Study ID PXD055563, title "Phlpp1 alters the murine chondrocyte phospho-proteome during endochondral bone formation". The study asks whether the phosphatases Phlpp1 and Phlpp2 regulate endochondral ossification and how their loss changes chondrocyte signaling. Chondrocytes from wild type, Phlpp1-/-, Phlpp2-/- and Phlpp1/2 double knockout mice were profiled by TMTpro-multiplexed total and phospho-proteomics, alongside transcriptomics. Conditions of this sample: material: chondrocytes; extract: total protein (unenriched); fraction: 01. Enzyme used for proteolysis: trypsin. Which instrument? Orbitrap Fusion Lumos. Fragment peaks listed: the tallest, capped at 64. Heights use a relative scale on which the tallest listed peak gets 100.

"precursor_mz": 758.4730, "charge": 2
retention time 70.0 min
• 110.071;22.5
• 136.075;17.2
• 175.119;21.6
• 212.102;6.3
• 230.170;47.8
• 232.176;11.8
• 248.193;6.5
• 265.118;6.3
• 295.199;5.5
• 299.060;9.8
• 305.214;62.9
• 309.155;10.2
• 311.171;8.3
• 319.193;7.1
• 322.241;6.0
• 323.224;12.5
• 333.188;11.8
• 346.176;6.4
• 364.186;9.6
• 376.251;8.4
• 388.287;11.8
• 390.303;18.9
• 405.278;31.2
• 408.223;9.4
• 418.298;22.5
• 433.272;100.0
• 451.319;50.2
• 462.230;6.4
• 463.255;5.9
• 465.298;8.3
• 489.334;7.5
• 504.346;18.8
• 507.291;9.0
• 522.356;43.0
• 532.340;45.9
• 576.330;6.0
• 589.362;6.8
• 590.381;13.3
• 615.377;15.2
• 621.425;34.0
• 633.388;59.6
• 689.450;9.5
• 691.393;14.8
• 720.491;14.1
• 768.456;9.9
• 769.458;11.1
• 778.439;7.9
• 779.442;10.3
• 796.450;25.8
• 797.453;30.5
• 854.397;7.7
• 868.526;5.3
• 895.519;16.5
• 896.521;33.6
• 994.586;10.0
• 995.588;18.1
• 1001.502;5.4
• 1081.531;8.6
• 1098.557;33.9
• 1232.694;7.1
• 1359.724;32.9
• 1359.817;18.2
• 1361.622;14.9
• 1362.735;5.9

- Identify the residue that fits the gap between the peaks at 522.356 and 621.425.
  The interval measures 99.069 and matches valine (V), residue mass 99.068.

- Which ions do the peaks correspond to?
  451.319 y1
522.356 y2
621.425 y3
720.491 y4
433.272 b1
532.340 b2
633.388 b3
796.450 b4
895.519 b5
994.586 b6
615.377 b3-H2O
778.439 b4-H2O
405.278 a1
504.346 a2
768.456 a4
265.118 int TY
346.176 int VTY-H2O
364.186 int VTY
463.255 int VTYV
136.075 imm Y
305.214 intact tag

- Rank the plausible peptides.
  [TMTpro]-QVTYVVAK[TMTpro] - 0.99

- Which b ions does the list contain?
  b1, b2, b3, b4, b5 and b6.

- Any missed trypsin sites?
  Missed cleavages: none.

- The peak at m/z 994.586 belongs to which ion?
  The peak at m/z 994.586 belongs to b6, i.e. the first 6 residues (QVTYVV), charge 1+.